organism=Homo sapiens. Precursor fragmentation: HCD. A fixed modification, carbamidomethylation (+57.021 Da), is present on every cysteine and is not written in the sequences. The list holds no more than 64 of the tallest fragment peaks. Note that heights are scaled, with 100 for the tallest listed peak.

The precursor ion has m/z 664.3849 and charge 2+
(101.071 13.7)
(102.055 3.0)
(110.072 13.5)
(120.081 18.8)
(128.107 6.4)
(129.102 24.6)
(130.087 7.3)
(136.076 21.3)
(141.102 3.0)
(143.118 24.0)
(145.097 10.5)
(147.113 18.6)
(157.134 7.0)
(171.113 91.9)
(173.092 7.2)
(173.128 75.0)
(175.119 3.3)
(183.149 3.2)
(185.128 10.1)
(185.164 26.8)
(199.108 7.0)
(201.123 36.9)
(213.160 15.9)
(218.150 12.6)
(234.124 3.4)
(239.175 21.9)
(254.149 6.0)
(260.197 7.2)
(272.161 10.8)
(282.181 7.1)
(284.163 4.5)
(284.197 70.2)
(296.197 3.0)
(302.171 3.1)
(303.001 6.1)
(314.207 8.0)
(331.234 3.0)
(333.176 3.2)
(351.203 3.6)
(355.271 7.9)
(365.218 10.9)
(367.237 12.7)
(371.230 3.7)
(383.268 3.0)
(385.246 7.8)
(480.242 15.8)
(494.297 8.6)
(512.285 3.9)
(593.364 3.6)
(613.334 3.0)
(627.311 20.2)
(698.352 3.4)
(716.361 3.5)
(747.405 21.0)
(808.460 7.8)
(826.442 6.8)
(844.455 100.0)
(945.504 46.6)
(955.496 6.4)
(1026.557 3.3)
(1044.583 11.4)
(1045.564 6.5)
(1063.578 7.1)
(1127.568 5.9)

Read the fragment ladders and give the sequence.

A neutral mass of 1326.755 Da follows from the precursor at m/z 664.3849 with charge 2+.

y series, read from the C-terminus, starting from water plus a proton (19.018):
y1 147.113: +128.095 = K
y2 218.150: +71.037 = A
y3 333.176: +115.026 = D
y4 480.242: +147.066 = F
y? 747.405: +267.163 = a gap (residues unknown)
y? 844.455: +97.050 = P
y? 945.504: +101.049 = T
Last y -> MH+ (whole peptide): 382.26 = a gap (residues unknown)

b series, N-terminal end first, starting from the mass of a proton (1.007):
b2 171.113: +170.106 = maybe A + V, or G + L/I; order not shown
b3 284.197: +113.084 = L/I
b4 383.268: +99.071 = V

Sequence with mass gaps: [170.106]LVTP[267.163]FDAK. Read L as L or I.

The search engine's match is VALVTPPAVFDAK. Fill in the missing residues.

- VA: calculated 170.106, observed 170.106
- PAV: calculated 267.158, observed 267.163
Whole peptide: calculated 1326.755 Da, measured 1326.755.

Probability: 99%
Interpreted peaks:
y8	844.46
b2	171.11
b3	284.20
y9	945.50
y2-NH3	201.12
int LV-CO	185.16
y1-H2O	129.10
a2	143.12
y7	747.41
int PPAVFD	627.31
immonium F	120.08
y1	147.11
int LV	213.16
y4	480.24
y2	218.15
int PPAV	365.22
int AL	185.13
int LVT	314.21
a4	355.27
int ALVT	385.25
y1-NH3	130.09
int TP	199.11
int AL-CO	157.13
y8-H2O	826.44
int PPAVF	512.29
y10-H2O	1026.56
y3	333.18
b4	383.27
int LVT-H2O	296.20